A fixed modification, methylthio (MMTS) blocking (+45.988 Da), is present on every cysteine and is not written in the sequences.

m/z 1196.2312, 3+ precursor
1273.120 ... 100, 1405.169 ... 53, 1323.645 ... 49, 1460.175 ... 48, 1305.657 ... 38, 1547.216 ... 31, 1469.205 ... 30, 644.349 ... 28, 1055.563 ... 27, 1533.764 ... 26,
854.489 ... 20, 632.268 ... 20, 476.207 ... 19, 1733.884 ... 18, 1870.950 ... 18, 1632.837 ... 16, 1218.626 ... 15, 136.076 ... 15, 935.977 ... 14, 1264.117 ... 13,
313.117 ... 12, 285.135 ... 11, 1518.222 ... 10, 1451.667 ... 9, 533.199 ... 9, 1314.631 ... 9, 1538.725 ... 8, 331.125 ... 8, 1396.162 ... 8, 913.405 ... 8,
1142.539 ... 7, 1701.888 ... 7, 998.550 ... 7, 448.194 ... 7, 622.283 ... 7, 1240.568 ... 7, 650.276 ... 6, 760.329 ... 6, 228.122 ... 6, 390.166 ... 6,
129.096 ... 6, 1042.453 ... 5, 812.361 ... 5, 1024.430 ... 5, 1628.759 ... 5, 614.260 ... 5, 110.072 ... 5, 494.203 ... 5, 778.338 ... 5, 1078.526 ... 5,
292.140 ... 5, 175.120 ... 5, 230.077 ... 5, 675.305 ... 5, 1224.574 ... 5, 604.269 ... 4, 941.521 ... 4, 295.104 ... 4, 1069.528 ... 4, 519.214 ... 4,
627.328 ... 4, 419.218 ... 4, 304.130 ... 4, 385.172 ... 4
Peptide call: GDGTYGVQYTPYEEGVHTVEVSYGGSPLPAGPFR (near certain, 99%)
Modifications: none | Chemical formula: C162H232N40O53 | Error: +0.8 ppm | Measured neutral mass: 3585.672 Da
Ion assignments: 110.07 = H immonium | 136.08 = Y immonium | 175.12 = y1 | 230.08 = b3 | 313.12 = b4-H2O | 331.13 = b4 | 390.17 = internal PYE | 533.20 = b6-H2O | 622.28 = a7 | 627.33 = y6-NH3 | 632.27 = b7-H2O | 644.35 = y6 | 650.28 = b7 | 760.33 = b8-H2O | 778.34 = b8 | 854.49 = y8 | 935.98 = y18^2+ | 941.52 = y9 | 998.55 = y10 | 1024.43 = b10-H2O | 1042.45 = b10 | 1055.56 = y11 | 1069.53 = y21-H2O^2+ | 1218.63 = y12 | 1264.12 = y24-H2O^2+ | 1273.12 = y24^2+ | 1305.66 = y13 | 1314.63 = y25-H2O^2+ | 1323.65 = y25^2+ | 1396.16 = y26-H2O^2+ | 1405.17 = y26^2+ | 1469.21 = y27^2+ | 1533.76 = y15 | 1538.73 = y29-NH3^2+ | 1547.22 = b30-H2O^2+ | 1632.84 = y16 | 1733.88 = y17 | 1870.95 = y18

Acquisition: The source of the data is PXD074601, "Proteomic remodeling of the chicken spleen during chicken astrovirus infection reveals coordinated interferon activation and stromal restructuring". The sample is from Gallus gallus. The sample: strain: specific-pathogen-free White Leghorn; material: spleen; time: 4 days post-infection. Digestion was done with trypsin. The instrument in this experiment was Q Exactive.